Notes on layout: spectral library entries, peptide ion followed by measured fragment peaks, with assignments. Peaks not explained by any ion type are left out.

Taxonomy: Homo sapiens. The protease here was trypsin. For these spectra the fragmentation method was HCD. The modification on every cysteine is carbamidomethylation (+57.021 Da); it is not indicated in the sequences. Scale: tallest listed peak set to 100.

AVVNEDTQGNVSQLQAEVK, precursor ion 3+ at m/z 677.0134
187.108 6 (int VS)
214.118 7 (int VN)
216.098 11 (int SQ)
242.150 9 (int QL)
244.094 7 (int NE)
246.181 14 (y2)
270.181 7 (b3)
329.182 4 (int SQL)
343.161 5 (int VNE)
357.213 6 (y3-H2O)
375.225 7 (y3)
384.223 5 (b4)
446.261 22 (y4)
513.262 7 (b5)
556.311 6 (y5-H2O)
557.298 10 (y5-NH3)
574.320 24 (y5)
628.300 6 (b6)
687.403 49 (y6)
729.338 6 (b7)
798.440 13 (y7-NH3)
815.465 25 (y7)
840.359 5 (b8-NH3)
857.395 8 (b8)
885.469 6 (y8-NH3)
902.493 100 (y8)
914.417 8 (b9)
1001.571 11 (y9)
1011.431 7 (b10-NH3)
1028.459 16 (b10)
1115.600 7 (y10)
1127.524 5 (b11)
1155.598 6 (y11-NH3)
1172.621 13 (y11)
Confidence: confident, 99%

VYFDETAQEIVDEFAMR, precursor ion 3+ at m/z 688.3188
200.103 5 (int AQ)
215.139 10 (int EI-CO)
235.144 27 (a2)
243.133 5 (int EI)
245.077 7 (int DE)
258.109 7 (int QE)
263.103 6 (int FD)
263.138 15 (b2)
306.159 9 (y2)
329.145 5 (int AQE)
377.195 12 (y3)
392.144 7 (int FDE)
524.266 31 (y4)
653.305 39 (y5)
737.313 8 (b6-H2O)
755.323 8 (b6)
768.334 100 (y6)
808.349 9 (b7-H2O)
826.357 10 (b7)
849.390 5 (y7-H2O)
867.401 99 (y7)
936.413 5 (b8-H2O)
954.424 10 (b8)
980.485 33 (y8)
1065.448 9 (b9-H2O)
1083.460 25 (b9)
1109.526 24 (y9)
1237.583 6 (y10)
Confidence: confident, 99%

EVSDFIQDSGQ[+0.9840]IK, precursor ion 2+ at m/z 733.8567
201.123 81 (a2)
211.107 22 (b2-H2O)
229.118 22 (b2)
260.196 26 (y2)
298.138 7 (b3-H2O)
350.135 22 (int SDF)
413.167 33 (b4-H2O)
533.293 19 (y5)
560.230 22 (b5-H2O)
648.325 31 (y6)
724.849 23 (prec-H2O^2+)
758.368 19 (y7-H2O)
759.351 29 (y7-NH3)
776.376 100 (y7)
889.463 64 (y8)
1018.513 8 (y9-H2O)
1019.512 15 (y9-NH3)
1036.527 36 (y9)
1133.535 13 (y10-H2O)
1134.533 32 (y10-NH3)
1151.550 17 (y10)
1238.589 90 (y11)
Confidence: confident, 98%